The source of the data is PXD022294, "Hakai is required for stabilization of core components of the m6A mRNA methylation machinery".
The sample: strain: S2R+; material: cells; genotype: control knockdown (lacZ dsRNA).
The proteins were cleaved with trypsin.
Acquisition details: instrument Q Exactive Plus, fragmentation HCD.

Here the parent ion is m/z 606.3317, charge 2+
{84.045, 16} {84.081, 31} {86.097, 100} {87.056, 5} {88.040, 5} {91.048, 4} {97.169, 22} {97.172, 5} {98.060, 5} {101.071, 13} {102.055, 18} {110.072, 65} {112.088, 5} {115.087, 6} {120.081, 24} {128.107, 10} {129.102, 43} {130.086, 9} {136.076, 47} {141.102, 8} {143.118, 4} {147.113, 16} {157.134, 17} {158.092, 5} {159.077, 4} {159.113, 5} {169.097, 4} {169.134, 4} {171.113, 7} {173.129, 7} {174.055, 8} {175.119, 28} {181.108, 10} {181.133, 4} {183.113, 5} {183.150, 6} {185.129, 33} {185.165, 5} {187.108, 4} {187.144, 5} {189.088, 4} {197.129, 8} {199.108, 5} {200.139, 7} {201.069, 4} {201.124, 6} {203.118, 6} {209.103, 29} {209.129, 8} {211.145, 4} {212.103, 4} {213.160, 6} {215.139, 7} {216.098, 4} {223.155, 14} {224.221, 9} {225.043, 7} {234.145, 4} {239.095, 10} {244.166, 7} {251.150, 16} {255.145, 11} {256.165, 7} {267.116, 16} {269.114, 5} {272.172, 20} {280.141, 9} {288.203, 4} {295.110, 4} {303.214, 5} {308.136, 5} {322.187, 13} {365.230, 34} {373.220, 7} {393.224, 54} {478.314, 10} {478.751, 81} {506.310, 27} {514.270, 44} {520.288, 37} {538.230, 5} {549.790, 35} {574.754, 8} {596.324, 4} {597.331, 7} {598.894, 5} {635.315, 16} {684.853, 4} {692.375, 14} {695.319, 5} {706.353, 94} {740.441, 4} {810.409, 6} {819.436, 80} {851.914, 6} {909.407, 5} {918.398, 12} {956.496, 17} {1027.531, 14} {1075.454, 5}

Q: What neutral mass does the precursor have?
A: 1210.649 Da, from (m/z − 1.00728) × 2.

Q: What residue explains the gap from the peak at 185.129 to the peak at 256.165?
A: The gap equals 71.036 and corresponds to alanine (A), which has a residue mass of 71.037.

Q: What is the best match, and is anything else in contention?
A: IAAHIADFTPR (99%)

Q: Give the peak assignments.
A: 86.097: imm L/I, 88.040: imm D, 110.072: imm H, 112.088: imm R-NH3, 120.081: imm F, 157.134: a2, 158.092: y1-NH3, 171.113: int. TP-CO, 175.119: y1, 181.108: int. AH-CO, 185.129: b2, 199.108: int. TP, 209.103: int. AH, 223.155: int. HI-CO, 251.150: int. HI, 255.145: y2-NH3, 256.165: b3, 272.172: y2, 280.141: int. AAH, 322.187: int. AHI, 365.230: a4, 373.220: y3, 393.224: b4, 478.314: a5, 478.751: y8^2, 506.310: b5, 514.270: y9^2, 520.288: y4, 549.790: y10^2, 597.331: precursor-H2O^2, 635.315: y5, 692.375: b7, 706.353: y6, 819.436: y7, 956.496: y8, 1027.531: y9

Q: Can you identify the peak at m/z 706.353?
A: For m/z 706.353, the assignment is y6: the last 6 residues (ADFTPR), charge 1+.

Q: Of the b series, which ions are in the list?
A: b2, b3, b4, b5 and b7.

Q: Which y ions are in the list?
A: y1, y2, y3, y4, y5, y6, y7, y8, y9 and y10.